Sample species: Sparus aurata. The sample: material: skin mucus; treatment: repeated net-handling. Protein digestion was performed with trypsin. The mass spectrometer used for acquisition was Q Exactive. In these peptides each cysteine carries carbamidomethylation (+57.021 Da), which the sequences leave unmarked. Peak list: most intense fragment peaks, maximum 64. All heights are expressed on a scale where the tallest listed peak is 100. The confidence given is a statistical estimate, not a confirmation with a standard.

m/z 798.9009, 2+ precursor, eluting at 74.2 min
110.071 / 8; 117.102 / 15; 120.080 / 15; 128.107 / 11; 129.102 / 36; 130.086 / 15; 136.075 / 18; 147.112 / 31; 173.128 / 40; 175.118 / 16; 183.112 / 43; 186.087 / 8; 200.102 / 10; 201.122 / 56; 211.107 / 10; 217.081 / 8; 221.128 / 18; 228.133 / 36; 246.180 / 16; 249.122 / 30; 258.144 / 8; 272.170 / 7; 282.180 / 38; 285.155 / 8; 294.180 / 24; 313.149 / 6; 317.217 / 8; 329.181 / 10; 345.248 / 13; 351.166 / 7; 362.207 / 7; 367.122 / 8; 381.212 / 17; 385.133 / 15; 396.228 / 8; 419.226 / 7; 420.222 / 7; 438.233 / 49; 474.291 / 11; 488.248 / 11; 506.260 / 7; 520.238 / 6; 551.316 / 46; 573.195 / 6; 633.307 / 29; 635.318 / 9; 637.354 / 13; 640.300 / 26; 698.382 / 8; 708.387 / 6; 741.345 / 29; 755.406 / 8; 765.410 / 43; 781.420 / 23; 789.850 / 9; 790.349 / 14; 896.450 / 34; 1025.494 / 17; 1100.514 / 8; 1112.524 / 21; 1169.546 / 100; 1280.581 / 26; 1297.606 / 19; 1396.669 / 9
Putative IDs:
#1 VTVQGSEMGAYEVVK	0.99
Molecular formula: C69H113N17O24S
Calculated monoisotopic mass: 1595.7865 Da
Protein: Malate dehydrogenase (MDH1, A0A671TE49)
Position in protein: 218-232
Protein's organism: Sparus aurata
Residues the ladder does not order: V1-T2
Matched peaks: y1 +K (147.112); y2 +V (246.180); y3 +V (345.248); y4 +E (474.291); y5 +Y (637.354); y6 +A (708.387); y7 +G (765.410); y8 +M (896.450); y9 +E (1025.494); y10 +S (1112.524); y11 +G (1169.546); y12 +Q (1297.606); y13 +V (1396.669); b2 +VT (201.122); y1-H2O (129.102); y1-NH3 (130.086); y12-NH3 (1280.581); y12-H2O++ (640.300); b2-H2O (183.112); b3-H2O (282.180); a2 (173.128); int. QG (186.087); int. SE (217.081); int. VQ (228.133); int. VQG (285.155); int. TVQ (329.181); immonium Y (136.075)